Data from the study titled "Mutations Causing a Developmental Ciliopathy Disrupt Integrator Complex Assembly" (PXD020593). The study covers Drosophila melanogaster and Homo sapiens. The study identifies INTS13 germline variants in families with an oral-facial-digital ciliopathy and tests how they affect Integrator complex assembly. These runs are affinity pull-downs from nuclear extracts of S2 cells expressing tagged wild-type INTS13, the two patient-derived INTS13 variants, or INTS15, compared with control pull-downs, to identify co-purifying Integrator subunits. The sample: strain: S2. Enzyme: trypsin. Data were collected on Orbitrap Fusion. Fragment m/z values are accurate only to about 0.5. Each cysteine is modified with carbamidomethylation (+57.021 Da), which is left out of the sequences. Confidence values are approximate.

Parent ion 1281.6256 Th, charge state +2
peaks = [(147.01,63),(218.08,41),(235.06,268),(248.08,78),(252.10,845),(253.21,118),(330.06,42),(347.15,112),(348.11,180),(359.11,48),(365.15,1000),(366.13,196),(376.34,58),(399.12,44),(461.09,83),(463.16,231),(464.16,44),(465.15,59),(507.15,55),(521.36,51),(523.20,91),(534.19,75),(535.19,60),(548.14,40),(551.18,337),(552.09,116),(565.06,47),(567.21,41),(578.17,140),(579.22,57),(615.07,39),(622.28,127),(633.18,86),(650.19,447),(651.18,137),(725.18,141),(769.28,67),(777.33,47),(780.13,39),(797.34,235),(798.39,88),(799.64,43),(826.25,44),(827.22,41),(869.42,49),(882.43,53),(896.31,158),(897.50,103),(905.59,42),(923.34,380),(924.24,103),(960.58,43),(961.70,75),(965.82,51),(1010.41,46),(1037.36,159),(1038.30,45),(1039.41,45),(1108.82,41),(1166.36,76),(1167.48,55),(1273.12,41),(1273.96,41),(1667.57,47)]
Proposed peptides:
- NHLWVFVNCLIENPTFDSQTK, probability 0.99
Modifications: only the fixed ones | Formula: C116H172N30O34S | Theoretical neutral mass: 2561.2373 Da | Precursor error: -0.3 ppm | Intensity explained: 81% | Cleavages seen: 16 of 20 | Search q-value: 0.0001 | Protein match: DNA topoisomerase 2 (Top2, P15348) | Organism: Drosophila melanogaster | Order not fixed by the main ion series: N1-H2, C9-I11, S18-Q19
Ions assigned: 147.01 y1 | 235.06 b2-NH3 | 248.08 y2 | 252.10 b2 | 347.15 b3-H2O | 348.11 b3-NH3 | 359.11 y3-NH3 | 365.15 b3 | 366.13 b3 13C | 463.16 y4 | 464.16 y4 13C | 523.20 a4 | 534.19 b4-NH3 | 551.18 b4 | 552.09 b4 13C | 578.17 y5 | 579.22 y5 13C | 622.28 a5 | 633.18 b5-NH3 | 650.19 b5 | 651.18 b5 13C | 725.18 y6 | 769.28 a6 | 797.34 b6 | 798.39 b6 13C | 826.25 y7 | 896.31 b7 | 897.50 b7 13C | 923.34 y8 | 924.24 y8 13C | 1010.41 b8 | 1037.36 y9 | 1038.30 y9 13C | 1166.36 y10 | 1167.48 y10 13C